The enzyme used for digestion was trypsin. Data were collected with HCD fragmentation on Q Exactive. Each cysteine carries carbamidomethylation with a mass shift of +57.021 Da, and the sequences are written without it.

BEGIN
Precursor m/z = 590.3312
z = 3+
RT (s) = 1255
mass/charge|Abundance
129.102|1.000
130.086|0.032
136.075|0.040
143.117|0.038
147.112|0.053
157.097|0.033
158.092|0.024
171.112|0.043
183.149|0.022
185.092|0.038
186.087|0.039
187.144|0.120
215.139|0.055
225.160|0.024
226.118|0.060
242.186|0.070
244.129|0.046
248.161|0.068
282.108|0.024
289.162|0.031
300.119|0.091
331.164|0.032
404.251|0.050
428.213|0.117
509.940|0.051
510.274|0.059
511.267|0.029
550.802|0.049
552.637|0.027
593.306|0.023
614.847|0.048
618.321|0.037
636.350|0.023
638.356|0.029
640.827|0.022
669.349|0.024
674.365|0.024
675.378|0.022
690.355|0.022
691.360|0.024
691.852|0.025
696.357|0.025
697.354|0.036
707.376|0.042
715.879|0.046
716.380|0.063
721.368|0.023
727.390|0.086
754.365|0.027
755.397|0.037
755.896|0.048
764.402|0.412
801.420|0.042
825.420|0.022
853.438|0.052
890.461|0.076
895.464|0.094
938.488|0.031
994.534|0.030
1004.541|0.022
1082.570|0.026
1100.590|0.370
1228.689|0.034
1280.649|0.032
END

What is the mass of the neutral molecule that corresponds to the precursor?
That works out to 1767.972 Da: (m/z − 1.00728) × 3.

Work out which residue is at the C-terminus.
Lysine (K)

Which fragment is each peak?
y1-H2O	129.102
y1-NH3	130.086
Y immonium	136.075
y1	147.112
b2-NH3	225.160
b2	242.186
y2	248.161
int(PSD-H2O)	282.108
int(PSD)	300.119
int(SDK)	331.164
y4	404.251
int(KPSD)	428.213
y13^3	509.940
y13^3 isotope	510.274
int(PIYH)	511.267
y9^2	550.802
y14^3	552.637
y10^2	614.847
int(PSDKPI)	638.356
b11-H2O^2	674.365
y12^2	715.879
y12^2 isotope	716.380
y6	727.390
int(PIYHWG)	754.365
y13-H2O^2	755.397
y13-NH3^2	755.896
y13^2	764.402
y7	890.461
y9-H2O	1082.570
y9	1100.590
y10	1228.689

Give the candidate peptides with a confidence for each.
IKPSDKPIYHWGVTK
Assignment confidence: 99%